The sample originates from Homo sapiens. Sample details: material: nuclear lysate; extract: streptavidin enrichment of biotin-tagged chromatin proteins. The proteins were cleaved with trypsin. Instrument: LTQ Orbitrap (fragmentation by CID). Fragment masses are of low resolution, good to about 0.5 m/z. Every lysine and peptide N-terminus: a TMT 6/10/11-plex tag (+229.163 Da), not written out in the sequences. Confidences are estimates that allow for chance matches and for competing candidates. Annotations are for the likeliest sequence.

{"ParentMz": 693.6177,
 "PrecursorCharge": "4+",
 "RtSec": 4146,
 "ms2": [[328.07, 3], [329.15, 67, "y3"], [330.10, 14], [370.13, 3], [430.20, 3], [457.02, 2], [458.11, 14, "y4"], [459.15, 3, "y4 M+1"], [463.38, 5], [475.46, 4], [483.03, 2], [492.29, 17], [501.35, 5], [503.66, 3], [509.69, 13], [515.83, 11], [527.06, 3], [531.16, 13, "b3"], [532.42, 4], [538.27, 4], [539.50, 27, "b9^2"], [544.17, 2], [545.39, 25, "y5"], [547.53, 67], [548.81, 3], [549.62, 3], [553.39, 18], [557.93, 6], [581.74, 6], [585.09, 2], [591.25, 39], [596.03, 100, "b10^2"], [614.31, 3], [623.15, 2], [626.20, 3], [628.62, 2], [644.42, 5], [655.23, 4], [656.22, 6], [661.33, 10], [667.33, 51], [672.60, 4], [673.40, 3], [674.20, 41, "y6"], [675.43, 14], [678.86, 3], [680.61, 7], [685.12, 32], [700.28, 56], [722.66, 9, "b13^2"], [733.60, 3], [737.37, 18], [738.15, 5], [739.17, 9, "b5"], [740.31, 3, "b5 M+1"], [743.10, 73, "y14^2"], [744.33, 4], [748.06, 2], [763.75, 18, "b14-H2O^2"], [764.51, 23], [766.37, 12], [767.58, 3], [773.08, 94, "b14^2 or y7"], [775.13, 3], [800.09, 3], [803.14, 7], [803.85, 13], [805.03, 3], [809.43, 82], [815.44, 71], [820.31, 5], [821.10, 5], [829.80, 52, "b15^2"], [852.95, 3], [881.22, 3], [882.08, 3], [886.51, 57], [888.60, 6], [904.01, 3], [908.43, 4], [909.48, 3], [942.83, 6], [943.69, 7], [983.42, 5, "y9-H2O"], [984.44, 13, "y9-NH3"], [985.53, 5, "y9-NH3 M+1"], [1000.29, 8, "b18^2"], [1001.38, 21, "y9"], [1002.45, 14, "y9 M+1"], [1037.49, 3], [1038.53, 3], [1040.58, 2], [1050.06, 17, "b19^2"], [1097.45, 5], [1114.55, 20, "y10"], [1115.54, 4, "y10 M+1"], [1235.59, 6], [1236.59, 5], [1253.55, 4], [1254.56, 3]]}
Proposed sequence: EGDAHPLGALPVGTLINNVESEPGR (confidence 0.99)
Modifications: only the fixed ones; Calculated monoisotopic mass: 2770.4453 Da; Explained intensity: 44%; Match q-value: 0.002; Protein: Large ribosomal subunit protein uL2m (MRPL2, Q5T653); Organism: Homo sapiens; Neutral mass: 2770.442 Da; Stretches of unproven order: E1-D3, A4-H5, P6-A9, V12-G13, T14-L15, P23-R25